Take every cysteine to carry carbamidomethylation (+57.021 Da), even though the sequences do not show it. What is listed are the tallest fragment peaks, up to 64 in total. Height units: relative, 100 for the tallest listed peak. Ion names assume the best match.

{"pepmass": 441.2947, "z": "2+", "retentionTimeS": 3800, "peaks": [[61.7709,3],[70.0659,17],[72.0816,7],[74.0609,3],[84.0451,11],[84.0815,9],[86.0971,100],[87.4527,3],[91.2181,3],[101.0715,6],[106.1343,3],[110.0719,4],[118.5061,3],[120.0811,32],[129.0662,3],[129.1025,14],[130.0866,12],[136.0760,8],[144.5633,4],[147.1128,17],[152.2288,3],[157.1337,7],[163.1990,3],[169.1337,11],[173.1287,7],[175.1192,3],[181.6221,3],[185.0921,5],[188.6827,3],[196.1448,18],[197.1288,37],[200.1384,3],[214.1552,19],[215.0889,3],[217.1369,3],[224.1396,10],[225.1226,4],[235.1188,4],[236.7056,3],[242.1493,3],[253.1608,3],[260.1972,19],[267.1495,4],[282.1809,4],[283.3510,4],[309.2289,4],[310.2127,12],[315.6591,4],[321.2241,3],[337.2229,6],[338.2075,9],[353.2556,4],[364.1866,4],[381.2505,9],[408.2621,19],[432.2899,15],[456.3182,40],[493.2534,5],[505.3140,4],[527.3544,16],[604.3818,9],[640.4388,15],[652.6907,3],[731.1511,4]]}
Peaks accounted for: 70.0659 [imm P], 72.0816 [imm V], 84.0451 [imm Q-NH3], 84.0815 [imm K-NH3], 86.0971 [imm L/I], 101.0715 [a1], 129.1025 [y1-H2O], 130.0866 [y1-NH3], 147.1128 [y1], 169.1337 [internal PV-CO], 197.1288 [internal PV], 214.1552 [a2], 224.1396 [b2-H2O], 225.1226 [b2-NH3], 242.1493 [b2], 260.1972 [y2], 282.1809 [internal LAP], 310.2127 [internal PVI], 337.2229 [b3-H2O], 338.2075 [b3-NH3], 381.2505 [internal LAPV], 408.2621 [b4-H2O], 432.2899 [precursor-H2O++], 456.3182 [y4], 505.3140 [b5-H2O], 527.3544 [y5], 604.3818 [b6-H2O], 640.4388 [y6]
Best match: QLLAPVIK
Confidence: 99%
Competing matches: -
Modifications: none
Error: +0.3 ppm
Cleavages seen: 5 of 7
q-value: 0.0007
Species: Dicentrarchus labrax
Precursor neutral mass: 880.575 Da
Order taken from the database: Q1-L2, P5-V6

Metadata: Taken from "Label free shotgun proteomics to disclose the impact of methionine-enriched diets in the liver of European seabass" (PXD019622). Organism: Dicentrarchus labrax. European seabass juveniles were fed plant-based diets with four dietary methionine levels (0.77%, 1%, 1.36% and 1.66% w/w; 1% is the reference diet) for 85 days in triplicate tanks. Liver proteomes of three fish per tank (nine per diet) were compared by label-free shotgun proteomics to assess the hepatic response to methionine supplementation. Liver protein extracted in urea/thiourea/CHAPS, 2-D cleanup, SP3 preparation, Trypsin/LysC digestion; nanoLC on 50 cm C18 EASY-Spray column coupled to Q Exactive, positive DDA top-10 HCD; TOP3 precursor-intensity label-free quantification. Conditions of this sample: material: liver; time: 85 days of feeding. Peptides were generated by digestion with trypsin. These spectra were measured on Q Exactive.